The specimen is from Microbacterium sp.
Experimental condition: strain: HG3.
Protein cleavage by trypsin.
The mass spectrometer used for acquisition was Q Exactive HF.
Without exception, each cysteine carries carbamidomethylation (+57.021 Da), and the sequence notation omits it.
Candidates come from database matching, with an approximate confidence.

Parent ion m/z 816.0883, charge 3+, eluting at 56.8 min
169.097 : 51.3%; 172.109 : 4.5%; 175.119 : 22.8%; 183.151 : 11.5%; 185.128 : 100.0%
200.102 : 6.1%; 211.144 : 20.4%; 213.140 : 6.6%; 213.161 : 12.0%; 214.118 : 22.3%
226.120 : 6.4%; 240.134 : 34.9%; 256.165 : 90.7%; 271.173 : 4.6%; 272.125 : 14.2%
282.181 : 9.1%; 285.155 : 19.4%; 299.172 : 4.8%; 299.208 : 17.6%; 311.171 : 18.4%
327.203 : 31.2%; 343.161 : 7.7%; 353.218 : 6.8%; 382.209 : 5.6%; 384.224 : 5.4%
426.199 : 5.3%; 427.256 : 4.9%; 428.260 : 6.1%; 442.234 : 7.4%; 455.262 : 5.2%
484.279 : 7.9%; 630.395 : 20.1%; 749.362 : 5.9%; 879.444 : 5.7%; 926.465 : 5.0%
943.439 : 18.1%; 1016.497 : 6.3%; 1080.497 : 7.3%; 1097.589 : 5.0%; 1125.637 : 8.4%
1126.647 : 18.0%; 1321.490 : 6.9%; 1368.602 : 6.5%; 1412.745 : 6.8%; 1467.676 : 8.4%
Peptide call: ALAAAGVDVLVVDTAHGHQEGM[Oxidation]LR
Match probability: 0.90
Modifications: oxidation on M22
Molecular formula: C104H172N32O34S
Theoretical neutral mass: 2445.2434 Da
Mass error: -0.2 ppm
Explained intensity: 56%
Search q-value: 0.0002
Ions assigned: [(175.119, "y1"), (749.362, "y6"), (943.439, "y8"), (1080.497, "y9"), (185.128, "b2"), (256.165, "b3"), (327.203, "b4"), (455.262, "b6"), (271.173, "y2-NH3"), (428.260, "y4-CH4SO"), (879.444, "y8-CH4SO"), (1016.497, "y19-NH3^2"), (299.208, "a4"), (200.102, "internal AAG"), (213.161, "internal VL"), (214.118, "internal AAA"), (272.125, "internal GVD"), (299.172, "internal AAGV"), (343.161, "internal AGVD"), (427.256, "internal VDVL")]